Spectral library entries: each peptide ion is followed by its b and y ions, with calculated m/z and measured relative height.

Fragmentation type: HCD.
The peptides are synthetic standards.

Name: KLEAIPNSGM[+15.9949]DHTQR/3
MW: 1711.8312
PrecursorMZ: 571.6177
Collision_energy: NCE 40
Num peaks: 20
175.119 100 y1
242.186 12 b2
271.146 10 y4++
303.178 21 y2
328.659 4 y5++
371.229 9 b3
404.225 39 y3
430.688 7 y7++
442.266 13 b4
474.204 9 y8++
531.225 9 y9++
541.284 99 y4
555.350 34 b5
579.751 61 y10++
656.311 27 y5
803.346 5 y6
860.368 10 y7
947.400 14 y8
1061.443 10 y9
1158.496 18 y10

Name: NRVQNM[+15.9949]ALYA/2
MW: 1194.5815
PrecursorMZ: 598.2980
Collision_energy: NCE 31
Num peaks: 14
253.118 59 y2
271.151 5 b2
306.664 8 b5++
366.202 1 y3
370.220 4 b3
380.182 87 b6++
415.701 32 b7++
472.243 4 b8++
498.278 11 b4
612.321 17 b5
759.357 17 b6
830.394 89 b7
943.478 100 b8
1106.541 1 b9

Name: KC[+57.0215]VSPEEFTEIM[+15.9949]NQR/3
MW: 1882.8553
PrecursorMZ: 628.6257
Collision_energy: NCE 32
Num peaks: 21
175.119 28 y1
289.133 9 b2
303.178 16 y2
339.174 17 y5++
388.201 22 b3
415.689 8 b7++
417.220 55 y3
454.219 14 y7++
475.233 49 b4
539.747 10 b9++
564.256 83 y4
572.286 10 b5
677.340 93 y5
701.329 61 b6
806.383 78 y6
830.371 100 b7
907.430 63 y7
977.440 34 b8
1054.499 10 y8
1078.487 8 b9
1207.530 19 b10

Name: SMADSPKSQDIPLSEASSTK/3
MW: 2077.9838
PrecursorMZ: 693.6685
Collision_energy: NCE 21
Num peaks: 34
147.113 1 y1
219.080 11 b2
248.160 1 y2
290.117 3 b3
335.193 1 y3
355.172 1 y7++
405.144 2 b4
422.225 1 y4
460.240 100 y9++
466.711 1 b9++
492.176 2 b5
493.262 2 y5
516.782 3 y10++
524.224 23 b10++
580.766 15 b11++
589.229 1 b6
622.304 3 y6
629.293 5 b12++
685.835 2 b13++
709.336 10 y7
717.324 1 b7
729.351 1 b14++
793.872 1 b15++
794.415 3 y15++
804.356 1 b8
822.420 5 y8
837.931 3 y16++
895.444 4 y17++
919.473 58 y9
930.963 17 y18++
1032.557 1 y10
1047.441 22 b10
1147.584 1 y11
1160.525 21 b11

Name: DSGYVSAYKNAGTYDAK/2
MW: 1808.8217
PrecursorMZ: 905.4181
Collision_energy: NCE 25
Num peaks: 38
147.113 25 y1
203.066 3 b2
218.150 92 y2
260.088 20 b3
333.177 27 y3
423.151 92 b4
496.240 18 y4
522.219 40 b5
565.777 4 y10++
597.288 9 y5
601.296 6 y11++
609.251 13 b6
644.812 48 y12++
654.309 27 y6
680.289 19 b7
694.346 47 y13++
725.346 22 y7
775.878 20 y14++
796.847 6 b15++
804.389 37 y15++
832.365 3 b16++
839.389 55 y8
843.352 18 b8
847.905 84 y16++
967.484 50 y9
971.447 4 b9
1085.490 9 b10
1130.548 57 y10
1156.527 13 b11
1201.585 35 y11
1213.548 4 b12
1288.617 100 y12
1314.596 4 b13
1387.685 31 y13
1477.659 5 b14
1550.749 2 y14
1592.686 30 b15
1663.724 6 b16

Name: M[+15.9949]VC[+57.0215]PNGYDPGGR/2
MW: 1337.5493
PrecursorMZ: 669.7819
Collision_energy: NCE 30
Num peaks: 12
175.119 2 y1
247.111 24 b2
386.215 100 y4
407.142 51 b3
466.715 8 y9++
501.242 6 y5
546.730 17 y10++
664.305 2 y6
721.326 12 y7
835.369 6 y8
932.422 90 y9
1092.453 30 y10

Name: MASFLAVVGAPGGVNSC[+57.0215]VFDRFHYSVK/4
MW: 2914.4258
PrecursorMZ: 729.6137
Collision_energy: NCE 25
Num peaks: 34
147.113 1 y1
203.085 4 b2
290.117 1 b3
333.213 1 y3
437.185 1 b4
468.756 1 y7++
496.277 1 y4
550.269 2 b5
599.804 1 y9++
621.307 10 b6
633.336 1 y5
649.338 1 y10++
656.984 100 y17+++
680.663 8 y18+++
699.671 1 y19+++
720.375 21 b7
732.693 5 y20+++
765.716 1 y21+++
772.869 1 y12++
780.404 1 y6
819.443 2 b8
829.891 4 y13++
876.465 12 b9
879.425 2 y14++
905.123 1 y25+++
907.936 5 y15++
936.446 10 y16++
947.502 3 b10
984.973 85 y17++
1020.491 5 y18++
1049.002 24 y19++
1098.536 8 y20++
1148.071 1 y21++
1183.589 1 y22++

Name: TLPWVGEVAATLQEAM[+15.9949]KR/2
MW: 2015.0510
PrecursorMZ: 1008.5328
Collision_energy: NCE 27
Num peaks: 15
175.119 10 y1
312.192 2 b3
597.340 7 b5
759.901 3 y14++
778.388 3 y6
882.472 4 b8
891.472 3 y7
901.467 100 y16++
992.519 10 y8
1063.556 10 y9
1134.594 15 y10
1233.662 7 y11
1419.726 19 y13
1518.794 5 y14
1801.927 4 y16

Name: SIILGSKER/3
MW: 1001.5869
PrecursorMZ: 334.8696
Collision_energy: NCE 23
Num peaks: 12
175.119 12 y1
201.123 11 b2
260.148 1 y4++
288.659 11 y5++
304.162 5 y2
345.201 40 y6++
401.743 100 y7++
432.257 2 y3
458.285 9 y8++
519.289 4 y4
576.310 53 y5
689.394 15 y6

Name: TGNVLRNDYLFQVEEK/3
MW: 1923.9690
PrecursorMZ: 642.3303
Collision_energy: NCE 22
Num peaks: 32
147.113 2 y1
159.076 12 b2
273.119 13 b3
276.155 3 y2
321.190 2 b6++
372.188 10 b4
390.200 26 y6++
405.198 6 y3
435.725 19 b8++
446.742 14 y7++
504.266 17 y4
517.257 43 b9++
528.274 3 y8++
573.799 46 b10++
632.325 31 y5
641.373 2 b6
647.333 13 b11++
711.362 8 b12++
720.859 15 y11++
760.896 6 b13++
777.402 57 y12++
779.393 100 y6
825.418 6 b14++
826.936 29 y13++
870.443 11 b8
883.957 41 y14++
889.939 2 b15++
892.477 39 y7
912.468 14 y15++
1033.506 35 b9
1055.541 4 y8
1146.590 19 b10

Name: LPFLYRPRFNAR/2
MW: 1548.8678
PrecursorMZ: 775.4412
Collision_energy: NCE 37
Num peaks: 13
175.119 100 y1
211.144 57 b2
246.156 15 y2
358.213 83 b3
471.297 22 b4
507.267 15 y4
522.311 14 b8++
652.867 11 b10++
688.385 23 b11++
718.899 9 y11++
760.421 18 y6
790.461 17 b6
1375.763 11 b11

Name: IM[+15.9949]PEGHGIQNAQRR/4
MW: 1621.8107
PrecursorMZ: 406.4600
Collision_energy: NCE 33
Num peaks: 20
175.119 14 y1
261.127 10 b2
265.662 1 y4++
322.683 2 y5++
360.532 9 y9+++
379.539 8 y10+++
386.712 8 y6++
422.553 4 y11+++
426.208 2 b8++
443.254 7 y7++
454.904 37 y12+++
471.765 58 y8++
503.916 1 y13+++
540.294 22 y9++
568.805 100 y10++
633.327 73 y11++
644.359 2 y5
681.853 14 y12++
772.417 2 y6
942.523 2 y8